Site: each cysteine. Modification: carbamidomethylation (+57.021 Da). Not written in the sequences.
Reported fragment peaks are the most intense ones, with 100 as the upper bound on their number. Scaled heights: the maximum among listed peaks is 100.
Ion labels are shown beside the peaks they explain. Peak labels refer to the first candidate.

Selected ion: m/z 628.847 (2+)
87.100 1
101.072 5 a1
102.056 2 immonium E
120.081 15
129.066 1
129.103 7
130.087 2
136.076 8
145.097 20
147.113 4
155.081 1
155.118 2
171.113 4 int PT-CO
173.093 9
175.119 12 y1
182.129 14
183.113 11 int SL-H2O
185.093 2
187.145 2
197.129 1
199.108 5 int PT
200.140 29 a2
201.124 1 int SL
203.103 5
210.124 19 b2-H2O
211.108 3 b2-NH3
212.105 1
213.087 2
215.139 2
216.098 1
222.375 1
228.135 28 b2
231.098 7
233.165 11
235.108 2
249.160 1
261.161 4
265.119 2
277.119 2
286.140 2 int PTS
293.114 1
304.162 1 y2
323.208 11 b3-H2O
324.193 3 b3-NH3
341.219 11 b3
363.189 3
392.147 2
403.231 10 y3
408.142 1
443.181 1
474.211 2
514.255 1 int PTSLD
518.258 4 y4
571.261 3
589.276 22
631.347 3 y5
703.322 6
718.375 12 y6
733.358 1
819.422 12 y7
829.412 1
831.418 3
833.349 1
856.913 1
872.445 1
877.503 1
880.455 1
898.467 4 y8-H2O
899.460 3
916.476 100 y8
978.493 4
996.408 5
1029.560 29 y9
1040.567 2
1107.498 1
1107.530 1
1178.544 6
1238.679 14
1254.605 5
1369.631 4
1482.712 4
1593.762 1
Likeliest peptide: QVLPTSLDVER
Reliability: almost certain
Backbone bonds with an ion: 9 of 10
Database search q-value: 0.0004
Taxon: Sordaria macrospora

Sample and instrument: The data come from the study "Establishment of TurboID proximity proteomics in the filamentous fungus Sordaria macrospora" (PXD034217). In terms of species, the sample is from Sordaria macrospora. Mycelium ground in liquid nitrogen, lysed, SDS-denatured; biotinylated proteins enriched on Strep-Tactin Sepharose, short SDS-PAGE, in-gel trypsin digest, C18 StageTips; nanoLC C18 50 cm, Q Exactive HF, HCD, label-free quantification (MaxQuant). Conditions of this sample: material: mycelium; medium: Sordaria Westergaard's medium with 50 nM biotin and 40 mg/L arginine; time: 4 days growth; treatment: biotin boost 10 µM, 30 min; extract: biotin affinity purification (Strep-Tactin). For digestion, trypsin was used. Instrument used: Q Exactive HF. Fragment m/z values are singly charged equivalents where a charge could be assigned, and as recorded otherwise.